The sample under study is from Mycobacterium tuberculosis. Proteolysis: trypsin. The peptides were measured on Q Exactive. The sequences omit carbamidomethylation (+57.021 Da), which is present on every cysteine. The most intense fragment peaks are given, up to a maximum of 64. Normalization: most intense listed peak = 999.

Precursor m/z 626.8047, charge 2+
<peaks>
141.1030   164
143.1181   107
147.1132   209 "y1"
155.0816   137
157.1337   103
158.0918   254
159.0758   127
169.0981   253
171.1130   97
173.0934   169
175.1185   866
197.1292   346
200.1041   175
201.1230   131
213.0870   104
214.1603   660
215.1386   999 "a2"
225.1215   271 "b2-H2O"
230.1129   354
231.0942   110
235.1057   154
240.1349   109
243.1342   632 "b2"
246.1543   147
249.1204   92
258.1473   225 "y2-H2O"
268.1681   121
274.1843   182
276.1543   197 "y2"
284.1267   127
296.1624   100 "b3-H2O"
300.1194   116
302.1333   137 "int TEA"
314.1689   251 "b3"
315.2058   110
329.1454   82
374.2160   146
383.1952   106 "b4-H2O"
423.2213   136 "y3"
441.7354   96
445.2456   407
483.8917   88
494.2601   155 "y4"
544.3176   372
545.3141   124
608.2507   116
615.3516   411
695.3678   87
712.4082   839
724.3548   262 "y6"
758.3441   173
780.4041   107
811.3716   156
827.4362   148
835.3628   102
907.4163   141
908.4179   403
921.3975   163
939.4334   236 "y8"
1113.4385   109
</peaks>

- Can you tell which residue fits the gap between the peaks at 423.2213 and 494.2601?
  Peak-to-peak difference 71.0388; matches alanine (A), residue mass 71.0371.

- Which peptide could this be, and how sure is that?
  ELASQTEAFEK
Probability: 0.99
Other possibilities: none close

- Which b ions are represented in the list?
  b2 and b3.

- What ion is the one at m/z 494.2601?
  m/z 494.2601 is assigned as y4, that is, the last 4 residues (AFEK), charge 1+.

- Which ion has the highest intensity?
  What appears at m/z 215.1386 is a2, namely the first 2 residues (EL), charge 1+, minus CO.

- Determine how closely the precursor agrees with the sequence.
  Theoretical m/z 626.8064; mass error -2.8 ppm.